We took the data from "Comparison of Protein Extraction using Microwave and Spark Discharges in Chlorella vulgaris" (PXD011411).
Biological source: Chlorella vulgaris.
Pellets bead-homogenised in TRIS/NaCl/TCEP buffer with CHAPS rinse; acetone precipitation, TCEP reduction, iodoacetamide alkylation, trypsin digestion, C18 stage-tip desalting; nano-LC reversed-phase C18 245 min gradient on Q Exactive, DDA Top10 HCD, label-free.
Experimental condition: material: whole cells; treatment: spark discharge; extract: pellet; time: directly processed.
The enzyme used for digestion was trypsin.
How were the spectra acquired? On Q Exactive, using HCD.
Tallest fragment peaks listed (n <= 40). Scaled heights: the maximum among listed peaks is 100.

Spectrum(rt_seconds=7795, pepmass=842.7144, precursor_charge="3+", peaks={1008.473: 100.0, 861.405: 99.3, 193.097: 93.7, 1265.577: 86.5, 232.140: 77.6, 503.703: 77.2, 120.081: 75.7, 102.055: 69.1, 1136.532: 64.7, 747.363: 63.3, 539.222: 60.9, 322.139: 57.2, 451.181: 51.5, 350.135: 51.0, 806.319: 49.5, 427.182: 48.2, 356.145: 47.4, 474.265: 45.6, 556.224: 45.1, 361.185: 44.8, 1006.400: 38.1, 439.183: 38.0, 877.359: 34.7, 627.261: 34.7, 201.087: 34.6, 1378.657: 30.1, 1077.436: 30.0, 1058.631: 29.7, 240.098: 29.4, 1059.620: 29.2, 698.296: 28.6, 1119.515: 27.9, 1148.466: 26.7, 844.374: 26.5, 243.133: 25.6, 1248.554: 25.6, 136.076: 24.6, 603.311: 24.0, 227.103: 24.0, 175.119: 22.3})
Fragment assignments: {"175.119": "y(1) +R", "232.140": "y(2) +G", "361.185": "y(3) +E", "474.265": "y(4) +L", "603.311": "y(5) +E", "747.363": "y(7) +GS", "861.405": "y(8) +N", "1008.473": "y(9) +F", "1136.532": "y(10) +Q", "1265.577": "y(11) +E", "1378.657": "y(12) +I", "350.135": "b(2) +[+57.0215]-YE", "451.181": "b(3) +T", "806.319": "b(6) +PEE", "877.359": "b(7) +A", "1006.400": "b(8) +E", "1077.436": "b(9) +A", "1148.466": "b(10) +A", "844.374": "y(8)-17", "1119.515": "y(10)-17", "1248.554": "y(11)-17", "193.097": "a(1)", "322.139": "a(2)", "201.087": "EA internal", "227.103": "PE internal", "243.133": "IE internal", "356.145": "PEE internal", "427.182": "PEEA internal", "556.224": "PEEAE internal", "627.261": "PEEAEA internal", "102.055": "immonium E", "120.081": "immonium F", "136.076": "immonium Y"}
Peptide call: [+57.0215]-YETPEEAEAAIEQFNGSELEGR (0.35); YE[+57.0215]TPEEAEAAIEQFNGSELEGR (0.30)
Measured neutral mass: 2525.121 Da